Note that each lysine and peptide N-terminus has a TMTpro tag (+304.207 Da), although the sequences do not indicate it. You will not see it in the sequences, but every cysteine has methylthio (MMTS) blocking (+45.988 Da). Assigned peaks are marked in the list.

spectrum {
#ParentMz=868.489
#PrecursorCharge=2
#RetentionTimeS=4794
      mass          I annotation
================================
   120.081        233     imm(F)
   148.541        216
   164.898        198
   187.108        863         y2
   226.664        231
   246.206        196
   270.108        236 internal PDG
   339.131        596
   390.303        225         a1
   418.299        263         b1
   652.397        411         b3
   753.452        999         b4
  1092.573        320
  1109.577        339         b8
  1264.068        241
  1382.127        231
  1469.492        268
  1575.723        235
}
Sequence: LSFTPDGSLLLTPA [90%]
Elemental formula: C74[13C]7H131N15[15N]2O24
Explained intensity: 57%
Bond coverage: 5 of 13
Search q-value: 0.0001
Protein: Chromatin assembly factor 1 subunit B (CHAF1B, Q13112)
Protein positions: 240-253
Termini: one end was not made by the enzyme
Order taken from the database: S2-F3, P5-S8, L9-T12, P13-A14

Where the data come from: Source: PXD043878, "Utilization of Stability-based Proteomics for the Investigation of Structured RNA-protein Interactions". In terms of species, the sample is from Homo sapiens. Sample details: strain: LNCaP; material: nuclear lysate. Proteins were subjected to digestion with trypsin. Acquisition: HCD on Orbitrap Exploris 480.